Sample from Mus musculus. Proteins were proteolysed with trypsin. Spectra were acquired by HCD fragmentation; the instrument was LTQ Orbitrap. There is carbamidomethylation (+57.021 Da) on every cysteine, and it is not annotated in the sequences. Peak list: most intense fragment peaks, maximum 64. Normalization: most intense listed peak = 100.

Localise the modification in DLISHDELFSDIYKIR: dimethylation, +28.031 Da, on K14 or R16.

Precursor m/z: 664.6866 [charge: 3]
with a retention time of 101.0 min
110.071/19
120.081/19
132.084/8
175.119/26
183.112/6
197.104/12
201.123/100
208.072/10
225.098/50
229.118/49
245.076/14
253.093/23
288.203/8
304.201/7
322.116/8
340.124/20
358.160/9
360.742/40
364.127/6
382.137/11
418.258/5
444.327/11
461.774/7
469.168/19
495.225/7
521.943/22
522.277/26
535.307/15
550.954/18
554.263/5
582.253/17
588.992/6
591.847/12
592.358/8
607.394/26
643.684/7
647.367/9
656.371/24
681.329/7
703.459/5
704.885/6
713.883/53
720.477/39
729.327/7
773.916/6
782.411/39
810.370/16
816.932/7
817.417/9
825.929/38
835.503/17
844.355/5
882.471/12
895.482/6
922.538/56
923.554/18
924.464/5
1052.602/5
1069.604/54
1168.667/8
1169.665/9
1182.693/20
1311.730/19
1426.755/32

Looking at y1 at 175.119 and y2 at 288.203, the match is with K14, not with R16. Site assignment: K14 (DLISHDELFSDIYK(+28.03)IR).

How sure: probable
Fragment assignments:
mz,ion
110.07,immonium H
120.08,immonium F
175.12,y1
197.10,int. SH-CO
201.12,a2
225.10,int. SH
229.12,b2
245.08,int. DE
253.09,int. HD
288.20,y2
304.20,y4^2
322.12,int. SHD-H2O
340.12,int. SHD
358.16,int. DEL
360.74,y5^2
364.13,int. HDE-H2O
382.14,int. HDE
418.26,y6^2
444.33,y3
461.77,y7^2
469.17,int. SHDE
535.31,y8^2
550.95,y13^3
591.85,y9^2
607.39,y4
647.37,y10-H2O^2
656.37,y10^2
681.33,b6
703.46,y5-NH3
704.89,y11-H2O^2
713.88,y11^2
720.48,y5
782.41,y12^2
810.37,b7
816.93,y13-H2O^2
817.42,y13-NH3^2
825.93,y13^2
835.50,y6
882.47,y14^2
922.54,y7
1069.60,y8
1182.69,y9
1311.73,y10
1426.76,y11